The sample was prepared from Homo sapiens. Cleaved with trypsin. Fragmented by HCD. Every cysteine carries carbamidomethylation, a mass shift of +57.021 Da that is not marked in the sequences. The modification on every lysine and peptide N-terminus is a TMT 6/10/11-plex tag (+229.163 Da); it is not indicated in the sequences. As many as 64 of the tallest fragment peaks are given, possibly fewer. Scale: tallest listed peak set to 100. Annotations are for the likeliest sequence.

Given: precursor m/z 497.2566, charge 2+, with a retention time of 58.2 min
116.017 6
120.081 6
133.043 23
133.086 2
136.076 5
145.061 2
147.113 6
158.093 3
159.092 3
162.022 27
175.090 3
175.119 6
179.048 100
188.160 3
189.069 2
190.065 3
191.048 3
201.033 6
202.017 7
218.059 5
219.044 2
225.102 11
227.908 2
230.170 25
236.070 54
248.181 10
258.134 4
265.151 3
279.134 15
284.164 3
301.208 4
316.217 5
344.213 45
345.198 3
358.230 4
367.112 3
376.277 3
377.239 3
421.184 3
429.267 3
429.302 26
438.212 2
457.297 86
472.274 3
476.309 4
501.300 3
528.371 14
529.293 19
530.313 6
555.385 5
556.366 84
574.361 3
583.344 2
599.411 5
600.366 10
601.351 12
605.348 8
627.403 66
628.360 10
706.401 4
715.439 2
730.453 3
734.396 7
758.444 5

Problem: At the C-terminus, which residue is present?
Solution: Cysteine (C).

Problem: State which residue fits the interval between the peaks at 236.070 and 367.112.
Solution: The difference is 131.042, which corresponds to methionine (M), residue mass 131.040.

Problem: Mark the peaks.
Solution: y1 +C 179.048; y2 +G 236.070; y3 +M 367.112; b1 +N 344.213; b2 +L 457.297; b3 +V 556.366; b4 +A 627.403; b5 +M 758.444; y2-H2O 218.059; a1 316.217; a2 429.302; a3 528.371; a4 599.411; a5 730.453; internal MG 189.069; immonium C(cam) 133.043; whole tag 230.170

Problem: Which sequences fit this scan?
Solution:
* NLVAMGC	confident

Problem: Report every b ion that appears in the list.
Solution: b1, b2, b3, b4 and b5.

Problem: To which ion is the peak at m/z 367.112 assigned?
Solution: That peak, m/z 367.112, is y3: the last 3 residues (MGC), charge 1+.